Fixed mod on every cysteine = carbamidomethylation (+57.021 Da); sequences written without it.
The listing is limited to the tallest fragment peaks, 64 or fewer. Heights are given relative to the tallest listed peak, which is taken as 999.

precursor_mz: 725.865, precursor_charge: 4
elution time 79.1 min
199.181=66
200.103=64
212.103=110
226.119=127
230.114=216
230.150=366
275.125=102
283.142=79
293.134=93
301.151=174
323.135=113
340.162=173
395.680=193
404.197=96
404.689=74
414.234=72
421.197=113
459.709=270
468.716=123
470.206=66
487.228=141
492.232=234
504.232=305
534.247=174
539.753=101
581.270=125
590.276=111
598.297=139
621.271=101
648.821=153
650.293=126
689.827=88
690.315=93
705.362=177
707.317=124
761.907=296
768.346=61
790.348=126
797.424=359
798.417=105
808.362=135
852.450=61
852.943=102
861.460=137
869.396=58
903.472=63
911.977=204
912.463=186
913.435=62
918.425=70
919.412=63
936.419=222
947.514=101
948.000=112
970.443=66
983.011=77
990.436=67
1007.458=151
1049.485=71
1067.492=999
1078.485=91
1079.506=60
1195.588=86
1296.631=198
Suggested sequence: NPQFYGTQAATQALITKPTTFEAGAHH
Confidence: 0.95
Alternatives: nothing close
Calculated monoisotopic mass: 2899.4253 Da; Share of listed intensity explained: 74%; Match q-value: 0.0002; Organism: Ramazzottius varieornatus; Neutral mass: 2899.431 Da; Order not shown by the fragments: N1-P2, G24-A25
Assigned peaks:
200.10,internal-QA
212.10,b2
226.12,internal-PQ
230.11,internal-TQ
230.15,internal-TK
275.13,y2-H2O
283.14,internal-TQA-H2O
293.13,y2
301.15,internal-TQA
323.14,b3-NH3
340.16,b3
414.23,internal-TQAL
421.20,y4
470.21,b4-NH3
487.23,b4
492.23,y5
534.25,y10^2
598.30,y11^2
621.27,y6
648.82,y12^2
650.29,b5
705.36,y13^2
707.32,b6
761.91,y14^2
768.35,y7
790.35,b7-H2O
797.42,y15^2
808.36,b7
852.45,y16-H2O^2
852.94,y16-NH3^2
861.46,y16^2
869.40,y8
903.47,y17-NH3^2
911.98,y17^2
936.42,b8
970.44,y9
983.01,y19^2
990.44,b9-NH3
1007.46,b9
1049.49,y10-H2O
1067.49,y10
1078.49,b10
1195.59,y11
1296.63,y12

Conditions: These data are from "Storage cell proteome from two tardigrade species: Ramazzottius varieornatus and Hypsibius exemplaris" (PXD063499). Species in the dataset: Ramazzottius varieornatus and Hypsibius exemplaris. Experimental condition: material: storage cells; treatment: starved 48 h. The protein sample was treated with trypsin for digestion. Instrument: Orbitrap Exploris 480 (fragmentation by HCD).